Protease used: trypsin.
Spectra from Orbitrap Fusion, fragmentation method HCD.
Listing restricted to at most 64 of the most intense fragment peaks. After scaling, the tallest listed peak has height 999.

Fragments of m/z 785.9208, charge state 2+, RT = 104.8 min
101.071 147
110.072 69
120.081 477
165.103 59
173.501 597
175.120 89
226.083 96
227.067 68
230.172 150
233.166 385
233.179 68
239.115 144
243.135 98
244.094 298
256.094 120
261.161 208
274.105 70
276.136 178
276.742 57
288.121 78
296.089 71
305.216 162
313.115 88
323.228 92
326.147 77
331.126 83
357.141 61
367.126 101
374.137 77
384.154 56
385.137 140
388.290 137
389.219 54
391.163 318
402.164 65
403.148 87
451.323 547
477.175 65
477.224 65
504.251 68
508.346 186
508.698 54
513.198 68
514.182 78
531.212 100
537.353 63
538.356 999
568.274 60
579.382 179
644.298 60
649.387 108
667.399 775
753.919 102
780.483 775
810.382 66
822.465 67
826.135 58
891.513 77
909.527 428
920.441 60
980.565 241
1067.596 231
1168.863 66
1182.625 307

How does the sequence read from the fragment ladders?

The precursor is at m/z 785.9208, its charge is 2+, and its neutral mass is 1569.827 Da.

y ladder (C-terminus first), start = water + proton (19.018):
y1 451.323: +432.305 = K(+304.21)
y2 538.356: +87.033 = S
y3 667.399: +129.043 = E
y4 780.483: +113.084 = L/I
y5 909.527: +129.044 = E
y6 980.565: +71.038 = A
y7 1067.596: +87.031 = S
y8 1182.625: +115.029 = D
Remaining mass between the last y ion and MH+: 388.21 = residues left unassigned

b fragments, read from the N-terminus, starting with one proton (1.007):
b2 261.161: +260.154 = a gap that could be F + L/I
b3 389.219: +128.058 = Q
b4 504.251: +115.032 = D

The steps fix <gap 260.154>QDSAELESK[TMTpro], where a mass stands for residues that they leave open. I and L are not distinguished.

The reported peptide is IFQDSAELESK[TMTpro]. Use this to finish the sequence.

Gap 260.154 -> IF (260.152)
Total: 1569.821 Da calculated, 1569.827 Da from the precursor.

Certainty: 0.99
Labelled peaks:
ion	m/z
y1 +K[TMTpro]	451.323
y2 +S	538.356
y3 +E	667.399
y4 +L	780.483
y5 +E	909.527
y6 +A	980.565
y7 +S	1067.596
y8 +D	1182.625
b2 +IF	261.161
b3 +Q	389.219
b4 +D	504.251
y3-H2O	649.387
y5-H2O	891.513
a2	233.166
internal EL	243.135
internal QD	244.094
internal DSA-H2O	256.094
internal DSA	274.105
internal FQ	276.136
internal SAE	288.121
internal QDS-H2O	313.115
internal QDS	331.126
internal FQD	391.163
internal QDSA	402.164
internal DSAE	403.148
imm(Q)	101.071
imm(F)	120.081
cleaved tag	305.216